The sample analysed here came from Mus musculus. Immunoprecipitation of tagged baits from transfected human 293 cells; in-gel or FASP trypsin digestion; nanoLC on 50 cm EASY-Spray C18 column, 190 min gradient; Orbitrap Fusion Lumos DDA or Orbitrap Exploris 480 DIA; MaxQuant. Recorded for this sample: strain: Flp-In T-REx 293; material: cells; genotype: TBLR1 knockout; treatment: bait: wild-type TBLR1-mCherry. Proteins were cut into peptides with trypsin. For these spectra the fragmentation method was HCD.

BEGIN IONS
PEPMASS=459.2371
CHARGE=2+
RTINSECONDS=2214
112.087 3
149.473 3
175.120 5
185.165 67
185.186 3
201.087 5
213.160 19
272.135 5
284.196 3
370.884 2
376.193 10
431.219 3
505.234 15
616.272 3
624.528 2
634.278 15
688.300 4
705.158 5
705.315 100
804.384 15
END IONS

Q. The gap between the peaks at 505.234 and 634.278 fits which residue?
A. The interval measures 129.044 and matches glutamate (E), residue mass 129.043.

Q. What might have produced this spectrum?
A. LVAEESNR (confidence 99%)

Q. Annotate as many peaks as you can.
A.
* 112.087 = immonium R-NH3
* 175.120 = y1
* 185.165 = a2
* 201.087 = int(AE)
* 213.160 = b2
* 272.135 = y2-NH3
* 284.196 = b3
* 376.193 = y3
* 505.234 = y4
* 616.272 = y5-H2O
* 634.278 = y5
* 705.315 = y6
* 804.384 = y7

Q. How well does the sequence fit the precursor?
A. Theoretical m/z 459.2380; mass error -1.9 ppm.

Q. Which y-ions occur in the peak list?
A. y1, y3, y4, y5, y6 and y7.